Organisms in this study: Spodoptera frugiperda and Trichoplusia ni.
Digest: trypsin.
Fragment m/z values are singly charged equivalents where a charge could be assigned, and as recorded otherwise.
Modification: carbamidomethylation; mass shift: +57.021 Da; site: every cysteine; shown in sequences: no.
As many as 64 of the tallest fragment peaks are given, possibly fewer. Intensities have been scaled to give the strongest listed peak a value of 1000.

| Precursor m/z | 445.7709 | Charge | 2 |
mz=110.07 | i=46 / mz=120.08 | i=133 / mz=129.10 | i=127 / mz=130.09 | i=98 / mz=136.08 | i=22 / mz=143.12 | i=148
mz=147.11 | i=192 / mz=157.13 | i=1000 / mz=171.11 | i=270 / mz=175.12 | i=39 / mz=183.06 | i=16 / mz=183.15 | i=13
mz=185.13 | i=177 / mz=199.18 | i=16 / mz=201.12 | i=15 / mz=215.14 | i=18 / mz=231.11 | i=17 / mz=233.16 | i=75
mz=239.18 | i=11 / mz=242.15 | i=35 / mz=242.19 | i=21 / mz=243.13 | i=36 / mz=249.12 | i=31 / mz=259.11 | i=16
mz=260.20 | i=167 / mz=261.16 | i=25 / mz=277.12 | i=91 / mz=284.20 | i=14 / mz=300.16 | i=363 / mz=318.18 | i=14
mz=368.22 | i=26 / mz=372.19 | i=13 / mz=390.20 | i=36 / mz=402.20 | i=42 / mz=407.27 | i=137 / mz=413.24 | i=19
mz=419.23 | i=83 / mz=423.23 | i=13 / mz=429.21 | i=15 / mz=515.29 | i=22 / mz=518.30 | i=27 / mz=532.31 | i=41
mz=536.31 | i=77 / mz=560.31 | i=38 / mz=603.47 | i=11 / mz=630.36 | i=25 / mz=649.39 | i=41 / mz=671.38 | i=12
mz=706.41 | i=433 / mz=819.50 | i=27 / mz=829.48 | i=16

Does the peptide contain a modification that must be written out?
No, there is none to report.

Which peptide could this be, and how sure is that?
ALGLEFIK
Reliability: 0.99

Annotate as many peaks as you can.
120.08,immonium F
129.10,y1-H2O
130.09,y1-NH3
143.12,int LG-CO
147.11,y1
157.13,a2
171.11,int LG
185.13,b2
215.14,int LE-CO
233.16,int FI-CO
242.15,b3
242.19,y2-H2O
243.13,int LE
249.12,int EF-CO
259.11,int EF-H2O
260.20,y2
261.16,int FI
277.12,int EF
284.20,int LGL
300.16,int GLE
372.19,int LEF-H2O
390.20,int LEF
407.27,y3
413.24,int LGLE
518.30,y4-H2O
536.31,y4
649.39,y5
706.41,y6
819.50,y7